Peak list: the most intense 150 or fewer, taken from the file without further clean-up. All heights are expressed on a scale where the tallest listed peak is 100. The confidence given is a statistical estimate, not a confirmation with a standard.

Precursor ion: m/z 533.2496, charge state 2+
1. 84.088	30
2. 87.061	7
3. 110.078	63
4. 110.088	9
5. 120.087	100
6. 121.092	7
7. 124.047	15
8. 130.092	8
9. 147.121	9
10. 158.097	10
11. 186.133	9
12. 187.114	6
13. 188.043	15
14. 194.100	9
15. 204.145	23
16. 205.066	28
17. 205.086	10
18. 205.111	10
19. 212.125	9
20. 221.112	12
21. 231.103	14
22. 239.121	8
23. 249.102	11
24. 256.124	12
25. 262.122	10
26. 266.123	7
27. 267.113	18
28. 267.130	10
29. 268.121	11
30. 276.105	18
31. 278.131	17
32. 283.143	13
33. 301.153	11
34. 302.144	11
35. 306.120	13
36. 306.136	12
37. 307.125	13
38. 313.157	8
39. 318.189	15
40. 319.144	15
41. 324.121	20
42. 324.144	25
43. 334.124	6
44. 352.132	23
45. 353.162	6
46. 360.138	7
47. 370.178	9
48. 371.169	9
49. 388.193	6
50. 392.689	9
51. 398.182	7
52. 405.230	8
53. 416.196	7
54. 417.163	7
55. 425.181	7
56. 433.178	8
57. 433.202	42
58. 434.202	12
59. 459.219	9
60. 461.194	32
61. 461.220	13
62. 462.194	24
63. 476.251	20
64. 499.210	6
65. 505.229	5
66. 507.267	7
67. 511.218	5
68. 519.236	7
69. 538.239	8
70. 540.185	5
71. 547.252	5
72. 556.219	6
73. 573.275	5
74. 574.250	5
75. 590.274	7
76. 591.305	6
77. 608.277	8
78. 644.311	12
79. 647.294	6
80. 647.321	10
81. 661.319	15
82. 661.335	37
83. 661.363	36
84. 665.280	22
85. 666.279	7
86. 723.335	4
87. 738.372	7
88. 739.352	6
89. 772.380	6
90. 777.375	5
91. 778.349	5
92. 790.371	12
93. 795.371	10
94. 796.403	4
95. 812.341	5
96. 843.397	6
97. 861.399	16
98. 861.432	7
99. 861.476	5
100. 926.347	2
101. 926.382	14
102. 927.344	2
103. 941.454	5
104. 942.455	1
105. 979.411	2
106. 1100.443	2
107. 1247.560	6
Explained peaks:
m/z 507.267: y4
m/z 661.335: y6
m/z 790.371: y7
m/z 861.432: y8
m/z 205.066: b2
m/z 276.105: b3
m/z 547.252: y5-NH3
m/z 644.311: y6-NH3
m/z 772.380: y7-H2O
m/z 843.397: y8-H2O
Candidate: GM[+15.9949]AEPGFNAR (good, 90%)
Modified residues: oxidation on M2 | Chemical formula: C44H68N14O15S | Error: +12.9 ppm | Cleavages seen: 4 of 9 | Precursor neutral mass: 1064.485 Da | Order not shown by the fragments: G1-M2, P5-G6, F7-R10

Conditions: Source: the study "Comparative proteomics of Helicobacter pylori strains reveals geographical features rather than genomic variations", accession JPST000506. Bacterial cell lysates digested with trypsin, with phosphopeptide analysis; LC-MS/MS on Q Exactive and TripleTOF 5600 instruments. The sample was digested using trypsin.